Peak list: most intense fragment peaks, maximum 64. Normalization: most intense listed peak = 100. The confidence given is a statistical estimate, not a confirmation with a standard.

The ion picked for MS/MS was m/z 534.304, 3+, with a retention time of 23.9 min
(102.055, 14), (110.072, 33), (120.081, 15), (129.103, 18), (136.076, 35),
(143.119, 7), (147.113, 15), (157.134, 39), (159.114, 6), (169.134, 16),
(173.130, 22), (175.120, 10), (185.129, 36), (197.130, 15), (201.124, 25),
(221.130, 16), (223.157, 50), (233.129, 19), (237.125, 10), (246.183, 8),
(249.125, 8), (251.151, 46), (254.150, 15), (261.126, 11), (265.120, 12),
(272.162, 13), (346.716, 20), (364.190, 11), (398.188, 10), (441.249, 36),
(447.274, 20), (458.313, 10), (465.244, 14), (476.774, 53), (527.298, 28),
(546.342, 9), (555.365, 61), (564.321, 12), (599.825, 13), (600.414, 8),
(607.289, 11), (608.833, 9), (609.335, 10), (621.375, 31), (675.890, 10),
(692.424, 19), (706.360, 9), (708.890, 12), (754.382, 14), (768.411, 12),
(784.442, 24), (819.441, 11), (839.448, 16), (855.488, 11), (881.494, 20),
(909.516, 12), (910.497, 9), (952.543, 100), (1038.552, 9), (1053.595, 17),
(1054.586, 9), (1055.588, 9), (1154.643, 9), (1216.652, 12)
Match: IASLYTPYHPAVLR
Probability: 99%
Other candidates: n/a
Formula: C76H117N19O19
Monoisotopic mass: 1599.8773 Da
Backbone bonds with an ion: 10 of 13
Order not shown by the fragments: I1-A2, A11-L13
Peaks accounted for:
ion	m/z
y8	952.543
y5	555.365
y8++	476.774
a2	157.134
b2	185.129
imm. Y	136.076
imm. H	110.072
y9++	527.298
int. SL	201.124
int. SL-CO	173.130
y6++	346.716
int. PY-CO	233.129
y6	692.424
y9	1053.595
b3-H2O	254.150
b3	272.162
y10-H2O++	599.825
int. YT	265.120
y12++	708.890
y10	1216.652
y7	855.488
int. PY	261.126
int. SLY	364.190
int. YT-CO	237.125
y1	175.120
y10++ isotope	609.335
int. PYH	398.188
y4	458.313
y10++	608.833

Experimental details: organism=Acididesulfobacillus acetoxydans. Sample conditions: strain: DSM 29876; material: cells; medium: anoxic basal medium with glycerol and yeast extract; time: mid-exponential phase; treatment: nitrate as electron acceptor (20 mM nitrate). Protease for the digest: trypsin. Data were collected with HCD fragmentation on Orbitrap Exploris 480.